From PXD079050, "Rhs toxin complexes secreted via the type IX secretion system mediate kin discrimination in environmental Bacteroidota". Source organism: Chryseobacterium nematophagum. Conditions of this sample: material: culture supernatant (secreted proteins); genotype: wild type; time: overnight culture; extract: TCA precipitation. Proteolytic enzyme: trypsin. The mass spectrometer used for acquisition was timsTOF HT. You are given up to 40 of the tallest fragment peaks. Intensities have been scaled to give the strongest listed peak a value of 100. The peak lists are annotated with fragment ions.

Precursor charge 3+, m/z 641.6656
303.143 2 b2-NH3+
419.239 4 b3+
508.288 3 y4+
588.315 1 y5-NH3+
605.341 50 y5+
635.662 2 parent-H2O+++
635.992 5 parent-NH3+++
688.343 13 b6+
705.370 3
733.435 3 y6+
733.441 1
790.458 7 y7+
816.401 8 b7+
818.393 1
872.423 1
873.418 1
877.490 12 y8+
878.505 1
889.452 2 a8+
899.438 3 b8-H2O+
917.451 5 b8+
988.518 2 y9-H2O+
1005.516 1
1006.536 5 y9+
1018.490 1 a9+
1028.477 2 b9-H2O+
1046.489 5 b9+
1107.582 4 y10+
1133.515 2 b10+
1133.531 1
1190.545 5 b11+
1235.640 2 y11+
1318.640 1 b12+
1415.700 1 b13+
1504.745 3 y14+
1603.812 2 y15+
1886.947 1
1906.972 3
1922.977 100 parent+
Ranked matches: {"YRVPGDQTESGKPYIGR": "99%"}
Modifications: none
Elemental formula: C84H131N25O27
Monoisotopic mass: 1921.9646 Da
Precursor error: +5.4 ppm
Matched intensity: 94%
Backbone bonds with an ion: 10 of 16
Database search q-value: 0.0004
Taxon: Chryseobacterium nematophagum